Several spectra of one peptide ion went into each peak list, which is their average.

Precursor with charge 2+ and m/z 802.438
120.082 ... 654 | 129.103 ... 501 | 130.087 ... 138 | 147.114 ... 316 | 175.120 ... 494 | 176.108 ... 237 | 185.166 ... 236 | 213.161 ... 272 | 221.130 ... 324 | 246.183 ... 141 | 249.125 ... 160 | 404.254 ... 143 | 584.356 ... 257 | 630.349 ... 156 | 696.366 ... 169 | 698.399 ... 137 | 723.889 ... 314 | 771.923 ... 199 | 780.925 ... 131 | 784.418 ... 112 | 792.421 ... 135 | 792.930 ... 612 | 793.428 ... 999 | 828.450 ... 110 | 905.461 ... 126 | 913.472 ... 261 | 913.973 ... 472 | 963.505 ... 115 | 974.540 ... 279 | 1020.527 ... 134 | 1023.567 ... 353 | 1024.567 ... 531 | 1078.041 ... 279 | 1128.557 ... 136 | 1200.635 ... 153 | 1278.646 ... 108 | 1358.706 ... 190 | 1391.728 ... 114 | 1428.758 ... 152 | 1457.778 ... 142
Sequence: LVIYEREAPEGTVK (confidence 90%)
PTMs: none
Elemental formula: C72H118N18O23
Monoisotopic mass: 1602.8617 Da
Share of listed intensity explained: 29%
Bonds covered: 6 of 13
From protein: DNA-directed RNA polymerase subunit beta (rpoB, P0A8V2)
Residues: 102-115
Annotation:
129.10	y1-H2O
130.09	y1-NH3
147.11	y1
185.17	a2
213.16	b2
246.18	y2
404.25	y4
630.35	y6
696.37	y12++
974.54	b8
1200.64	b10
1278.65	y11
1358.71	b12
1391.73	y12
1457.78	b13

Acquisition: Sample: Escherichia coli. MS2 fragmentation method: HCD.